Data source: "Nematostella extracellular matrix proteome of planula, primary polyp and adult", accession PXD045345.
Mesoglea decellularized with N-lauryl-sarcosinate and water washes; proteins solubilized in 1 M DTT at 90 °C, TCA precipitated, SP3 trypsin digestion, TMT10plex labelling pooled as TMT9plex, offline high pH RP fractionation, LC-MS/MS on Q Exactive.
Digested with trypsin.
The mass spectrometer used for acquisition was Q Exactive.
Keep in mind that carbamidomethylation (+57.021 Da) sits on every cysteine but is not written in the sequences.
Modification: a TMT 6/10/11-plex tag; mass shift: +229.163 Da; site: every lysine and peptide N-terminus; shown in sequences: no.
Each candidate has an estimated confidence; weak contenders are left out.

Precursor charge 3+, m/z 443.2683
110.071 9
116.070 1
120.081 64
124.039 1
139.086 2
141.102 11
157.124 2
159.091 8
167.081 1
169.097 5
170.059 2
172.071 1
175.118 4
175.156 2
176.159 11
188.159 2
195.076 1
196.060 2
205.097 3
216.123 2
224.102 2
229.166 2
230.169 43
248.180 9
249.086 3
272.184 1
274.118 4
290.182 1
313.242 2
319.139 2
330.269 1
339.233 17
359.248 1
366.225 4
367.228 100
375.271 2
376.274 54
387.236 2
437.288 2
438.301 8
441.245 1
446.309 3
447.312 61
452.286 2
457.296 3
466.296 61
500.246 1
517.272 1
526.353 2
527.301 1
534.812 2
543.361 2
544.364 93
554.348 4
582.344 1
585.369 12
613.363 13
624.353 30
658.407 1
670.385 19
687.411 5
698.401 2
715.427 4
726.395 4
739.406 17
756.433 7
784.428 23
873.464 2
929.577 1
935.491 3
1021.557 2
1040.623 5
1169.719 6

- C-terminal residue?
  That is lysine (K).

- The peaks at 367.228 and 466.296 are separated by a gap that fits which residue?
  Observed 99.068, residue mass 99.068, matched to valine (V).

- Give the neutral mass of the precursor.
  Result 1326.783 Da; calc: (m/z − 1.00728) × 3.

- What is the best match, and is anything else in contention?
  HVFGNPAK
ID confidence: 99%

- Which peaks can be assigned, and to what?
  110.07  immonium H
120.08  immonium F
141.10  int(PA-CO)
169.10  int(PA)
172.07  int(GN)
205.10  int(FG)
230.17  tag ion
319.14  int(FGN)
339.23  a1
359.25  y1-NH3
367.23  b1
376.27  y1
438.30  a2
441.25  b6(2+)
447.31  y2
466.30  b2
526.35  y3-H2O
544.36  y3
585.37  a3
613.36  b3
658.41  y4
670.39  b4
698.40  y5-NH3
715.43  y5
756.43  a5
784.43  b5
935.49  b7-NH3

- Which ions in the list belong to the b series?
  b1, b2, b3, b4, b5 and b6.

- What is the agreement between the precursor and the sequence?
  +1.3 ppm, based on a calculated m/z of 443.2677.